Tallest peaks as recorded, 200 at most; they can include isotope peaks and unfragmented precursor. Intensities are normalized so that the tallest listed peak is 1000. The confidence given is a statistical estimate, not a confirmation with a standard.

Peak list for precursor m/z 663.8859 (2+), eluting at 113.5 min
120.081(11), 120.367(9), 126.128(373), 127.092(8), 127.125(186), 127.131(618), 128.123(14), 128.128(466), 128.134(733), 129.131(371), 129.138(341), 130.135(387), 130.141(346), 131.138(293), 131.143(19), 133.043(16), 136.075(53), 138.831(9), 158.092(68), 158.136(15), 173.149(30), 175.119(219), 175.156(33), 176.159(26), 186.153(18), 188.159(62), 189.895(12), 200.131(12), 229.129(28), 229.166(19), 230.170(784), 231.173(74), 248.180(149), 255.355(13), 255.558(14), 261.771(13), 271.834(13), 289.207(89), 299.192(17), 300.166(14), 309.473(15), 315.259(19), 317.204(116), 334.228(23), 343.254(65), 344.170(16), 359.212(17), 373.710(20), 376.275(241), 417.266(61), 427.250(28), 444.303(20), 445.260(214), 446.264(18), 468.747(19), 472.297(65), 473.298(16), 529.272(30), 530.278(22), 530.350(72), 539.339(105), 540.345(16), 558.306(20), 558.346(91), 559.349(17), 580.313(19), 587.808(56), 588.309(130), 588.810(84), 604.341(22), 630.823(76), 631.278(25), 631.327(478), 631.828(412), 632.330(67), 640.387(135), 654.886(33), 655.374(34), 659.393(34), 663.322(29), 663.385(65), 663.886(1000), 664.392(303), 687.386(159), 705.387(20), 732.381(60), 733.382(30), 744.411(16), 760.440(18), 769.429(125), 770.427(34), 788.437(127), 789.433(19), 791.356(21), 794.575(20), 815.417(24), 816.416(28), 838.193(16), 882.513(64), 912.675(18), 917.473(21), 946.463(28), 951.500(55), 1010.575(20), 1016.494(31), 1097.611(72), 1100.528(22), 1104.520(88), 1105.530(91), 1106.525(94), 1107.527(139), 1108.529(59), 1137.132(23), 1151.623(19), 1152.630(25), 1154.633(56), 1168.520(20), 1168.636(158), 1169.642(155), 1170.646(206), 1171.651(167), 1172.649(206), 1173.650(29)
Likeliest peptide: (+229.16)-SQLETYK(+229.16)
Confidence: 99%
Alternatives: nothing close
Theoretical neutral mass: 1325.7597 Da | Error: -1.8 ppm | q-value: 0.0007 | Observed mass: 1325.757 Da | Stretches of unproven order: none
Assignments: 126.13 is reporter ion, 127.13 is reporter ion, 127.13 is reporter ion, 128.12 is reporter ion, 128.13 is reporter ion, 128.13 is reporter ion, 129.13 is reporter ion, 129.14 is reporter ion, 130.14 is reporter ion, 130.14 is reporter ion, 131.14 is reporter ion, 131.14 is reporter ion, 136.08 is Y immonium, 230.17 is cleaved tag, 231.17 is cleaved tag iso1, 289.21 is a1, 317.20 is b1, 376.28 is y1, 417.27 is a2, 427.25 is b2-18, 445.26 is b2, 446.26 is b2 iso1, 530.35 is a3, 539.34 is y2, 540.35 is y2 iso1, 558.35 is b3, 559.35 is b3 iso1, 640.39 is y3, 654.89 is precursor-18^2, 655.37 is precursor-17^2, 659.39 is a4, 663.89 is precursor^2, 664.39 is precursor^2 iso1, 687.39 is b4, 760.44 is a5, 769.43 is y4, 770.43 is y4 iso1, 788.44 is b5, 882.51 is y5, 951.50 is b6, 1010.58 is y6

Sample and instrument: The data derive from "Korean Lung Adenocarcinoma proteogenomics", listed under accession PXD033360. Biological source: Homo sapiens. Enzymatic digestion was performed using trypsin. For these measurements the instrument was Q Exactive and fragmentation was done by HCD.